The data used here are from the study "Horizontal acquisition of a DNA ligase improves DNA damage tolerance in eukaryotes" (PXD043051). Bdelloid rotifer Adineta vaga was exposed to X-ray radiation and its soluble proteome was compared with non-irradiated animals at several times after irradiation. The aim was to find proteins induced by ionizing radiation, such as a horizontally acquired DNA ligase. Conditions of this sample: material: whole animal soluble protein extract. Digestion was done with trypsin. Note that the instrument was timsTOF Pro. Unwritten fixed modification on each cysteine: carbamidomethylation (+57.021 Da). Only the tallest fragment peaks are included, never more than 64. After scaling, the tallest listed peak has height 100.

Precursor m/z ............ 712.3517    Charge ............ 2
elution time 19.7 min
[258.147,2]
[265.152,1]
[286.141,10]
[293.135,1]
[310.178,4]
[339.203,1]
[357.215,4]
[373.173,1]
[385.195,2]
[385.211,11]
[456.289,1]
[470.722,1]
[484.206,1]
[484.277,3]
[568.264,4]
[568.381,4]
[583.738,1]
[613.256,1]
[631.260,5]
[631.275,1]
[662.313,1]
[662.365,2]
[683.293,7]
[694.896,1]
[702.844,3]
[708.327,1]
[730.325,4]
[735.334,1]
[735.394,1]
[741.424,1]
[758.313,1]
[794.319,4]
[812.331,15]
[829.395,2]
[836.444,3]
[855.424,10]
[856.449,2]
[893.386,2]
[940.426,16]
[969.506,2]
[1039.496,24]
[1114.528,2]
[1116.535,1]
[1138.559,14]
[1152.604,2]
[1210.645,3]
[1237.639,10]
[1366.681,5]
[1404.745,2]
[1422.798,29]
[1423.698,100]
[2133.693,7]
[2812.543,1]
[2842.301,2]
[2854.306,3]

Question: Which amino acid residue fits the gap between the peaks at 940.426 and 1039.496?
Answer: The spacing comes out at 99.070. That corresponds to valine (V), residue mass 99.068.

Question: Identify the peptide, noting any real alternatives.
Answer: GEVVVKEDEEYK
Confidence: 99%
Runners-up: none close

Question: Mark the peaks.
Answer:
mz,ion
310.178,y2
568.264,y4
683.293,y5
812.331,y6
940.426,y7
470.722,y7++
1039.496,y8
1138.559,y9
1237.639,y10
1366.681,y11
286.141,b3
385.211,b4
484.277,b5
741.424,b7
856.449,b8
1114.528,b10
794.319,y6-H2O
258.147,a3
357.215,a4
1423.698,precursor
373.173,int. KED

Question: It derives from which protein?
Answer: acetyl-CoA C-acetyltransferase (EDS130_LOCUS16651, A0A814JCP3, Adineta ricciae), residues 247 to 258.

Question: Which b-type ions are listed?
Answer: b3, b4, b5, b7, b8 and b10.

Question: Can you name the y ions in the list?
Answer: y2, y4, y5, y6, y7, y8, y9, y10 and y11.